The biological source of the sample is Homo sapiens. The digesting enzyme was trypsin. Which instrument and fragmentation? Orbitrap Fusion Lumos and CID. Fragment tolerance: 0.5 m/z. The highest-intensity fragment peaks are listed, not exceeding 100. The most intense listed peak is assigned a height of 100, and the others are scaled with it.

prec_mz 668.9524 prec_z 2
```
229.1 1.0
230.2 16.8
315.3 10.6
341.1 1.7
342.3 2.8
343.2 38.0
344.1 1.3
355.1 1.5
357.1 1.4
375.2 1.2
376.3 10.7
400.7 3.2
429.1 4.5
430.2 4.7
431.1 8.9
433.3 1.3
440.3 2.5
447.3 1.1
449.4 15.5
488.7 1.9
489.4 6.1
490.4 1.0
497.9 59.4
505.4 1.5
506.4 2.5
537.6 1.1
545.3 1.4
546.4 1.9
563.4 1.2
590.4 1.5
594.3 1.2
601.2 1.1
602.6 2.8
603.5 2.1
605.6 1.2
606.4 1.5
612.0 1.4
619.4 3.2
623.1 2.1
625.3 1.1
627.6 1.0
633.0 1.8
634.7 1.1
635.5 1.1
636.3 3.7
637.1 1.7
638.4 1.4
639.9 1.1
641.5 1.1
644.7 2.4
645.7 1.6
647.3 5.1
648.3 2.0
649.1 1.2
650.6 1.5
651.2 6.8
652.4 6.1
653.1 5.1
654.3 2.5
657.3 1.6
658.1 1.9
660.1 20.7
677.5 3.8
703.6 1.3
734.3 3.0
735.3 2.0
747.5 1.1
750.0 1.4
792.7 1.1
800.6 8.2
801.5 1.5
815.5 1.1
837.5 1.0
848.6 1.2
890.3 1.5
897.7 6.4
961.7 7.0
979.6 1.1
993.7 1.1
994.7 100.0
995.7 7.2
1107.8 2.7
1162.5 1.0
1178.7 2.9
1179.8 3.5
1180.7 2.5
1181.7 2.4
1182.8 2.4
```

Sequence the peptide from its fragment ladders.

The precursor ion (m/z 668.9524, charge 2+) has a neutral mass of 1335.890 Da.

y series, read from the C-terminus, starting from water plus a proton (19.018):
y1 376.3: +357.3 = K(+229.16)
y2 489.4: +113.1 = L/I
y3 602.6: +113.2 = L/I
y5 800.6: +198.0 = a gap, perhaps P + T, or V + V
y6 897.7: +97.1 = P
y7 994.7: +97.0 = P
Step from the final y ion to the whole peptide (MH+): 342.2 = L/I with the terminal +229.16

b ladder (N-terminus first), start = proton (1.007):
b1 343.2: +342.2 = L/I with the terminal +229.16
b2 440.3: +97.1 = P
b? 961.7: +521.4 = an open gap
How far from the last b ion to MH+ minus water? 357.2 = K(+229.16)

Result: (tmt)-LPP[198.0]LLK(tmt), incomplete where a mass is shown. Each L may be isoleucine.

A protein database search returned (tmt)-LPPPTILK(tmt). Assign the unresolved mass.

198.0 Da is PT, whose residues add up to 198.100.
The peptide's calculated mass is 1335.890 Da.

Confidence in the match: near certain
What each peak is:
376.3	y1
489.4	y2
602.6	y3
800.6	y5
400.7	y5^2+
897.7	y6
449.4	y6^2+
994.7	y7
497.9	y7^2+
343.2	b1
440.3	b2
961.7	b7
315.3	a1
660.1	parent-H2O^2+
490.4	y2 isotope
801.5	y5 isotope
995.7	y7 isotope